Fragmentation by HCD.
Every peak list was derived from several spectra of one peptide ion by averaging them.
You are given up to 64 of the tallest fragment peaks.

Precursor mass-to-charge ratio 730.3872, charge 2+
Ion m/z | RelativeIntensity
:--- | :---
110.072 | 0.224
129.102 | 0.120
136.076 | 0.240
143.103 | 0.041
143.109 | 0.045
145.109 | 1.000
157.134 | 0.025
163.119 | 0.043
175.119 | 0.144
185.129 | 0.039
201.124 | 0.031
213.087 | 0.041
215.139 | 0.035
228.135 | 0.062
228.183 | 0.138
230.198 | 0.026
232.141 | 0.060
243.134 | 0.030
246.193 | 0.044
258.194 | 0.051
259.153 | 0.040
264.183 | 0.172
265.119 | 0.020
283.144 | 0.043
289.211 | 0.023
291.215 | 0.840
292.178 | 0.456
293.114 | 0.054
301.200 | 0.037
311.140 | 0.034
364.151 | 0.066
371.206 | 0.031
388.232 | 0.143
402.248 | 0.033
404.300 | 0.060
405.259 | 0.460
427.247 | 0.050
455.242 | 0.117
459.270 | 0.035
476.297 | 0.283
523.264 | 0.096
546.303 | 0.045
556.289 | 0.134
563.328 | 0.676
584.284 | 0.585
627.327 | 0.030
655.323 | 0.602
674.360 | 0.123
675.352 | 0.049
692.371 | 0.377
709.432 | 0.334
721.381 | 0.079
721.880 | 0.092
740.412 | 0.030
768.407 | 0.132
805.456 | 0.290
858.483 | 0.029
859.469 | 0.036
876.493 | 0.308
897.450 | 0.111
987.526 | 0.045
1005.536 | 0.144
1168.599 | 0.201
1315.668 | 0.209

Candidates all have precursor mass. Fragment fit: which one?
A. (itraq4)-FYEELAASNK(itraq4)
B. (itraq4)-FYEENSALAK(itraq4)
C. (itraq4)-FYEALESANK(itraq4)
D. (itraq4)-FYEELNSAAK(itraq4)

(itraq4)-FYEALESANK(itraq4), labeled C.

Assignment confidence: very strong, 99%
Annotated peaks:
145.11 → intact tag
291.22 → y1+
563.33 → y4+
655.32 → b4+
584.28 → b3+
405.26 → y2+
292.18 → b1+
692.37 → y5+
876.49 → y7+
805.46 → y6+
476.30 → y3+
136.08 → imm(Y)
1168.60 → y9+
264.18 → a1+
1005.54 → y8+
388.23 → y2-NH3+
556.29 → a3+
768.41 → b5+
674.36 → y5-H2O+
455.24 → b2+
897.45 → b6+
721.88 → precursor-NH3++
721.38 → precursor-H2O++
364.15 → YEA internal
293.11 → YE internal
427.25 → a2+
675.35 → y5-H2O+ iso1
546.30 → y4-NH3+
987.53 → y8-H2O+
185.13 → AL internal
859.47 → y7-NH3+
459.27 → y3-NH3+
215.14 → LE-CO internal
627.33 → a4+
740.41 → a5+
243.13 → LE internal
858.48 → y7-H2O+
157.13 → AL-CO internal
265.12 → YE-CO internal